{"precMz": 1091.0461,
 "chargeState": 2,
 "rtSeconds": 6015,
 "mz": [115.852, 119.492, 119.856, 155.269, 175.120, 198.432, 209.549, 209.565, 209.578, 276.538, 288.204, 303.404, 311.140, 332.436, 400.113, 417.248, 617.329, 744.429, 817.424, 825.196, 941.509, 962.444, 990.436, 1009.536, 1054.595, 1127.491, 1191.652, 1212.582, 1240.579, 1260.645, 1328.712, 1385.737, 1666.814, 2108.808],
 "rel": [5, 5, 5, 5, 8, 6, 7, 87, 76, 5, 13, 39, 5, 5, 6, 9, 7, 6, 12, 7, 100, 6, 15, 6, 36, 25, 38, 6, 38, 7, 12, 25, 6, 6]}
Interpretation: YFEEQVGHHLPGAVAEELR, probability 99%
PTMs: none; Elemental formula: C98H145N27O30; Calculated mass: 2180.0651 Da; Error: +5.8 ppm; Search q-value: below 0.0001; Protein: Phosphoenolpyruvate carboxykinase [GTP] (Pepck2, Q7JXB5); Organism: Drosophila melanogaster
Annotated peaks:
175.120 y1+
288.204 y2+
311.140 b2+
417.248 y3+
617.329 y5+
941.509 y9+
962.444 a8+
990.436 b8+
1054.595 y10+
1127.491 b9+
1191.652 y11+
1212.582 a10+
1240.579 b10+
1328.712 y12+
1385.737 y13+

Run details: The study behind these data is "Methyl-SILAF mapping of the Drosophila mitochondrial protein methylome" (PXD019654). Species sampled: Drosophila melanogaster. The digesting enzyme was trypsin. Fragmentation method: HCD.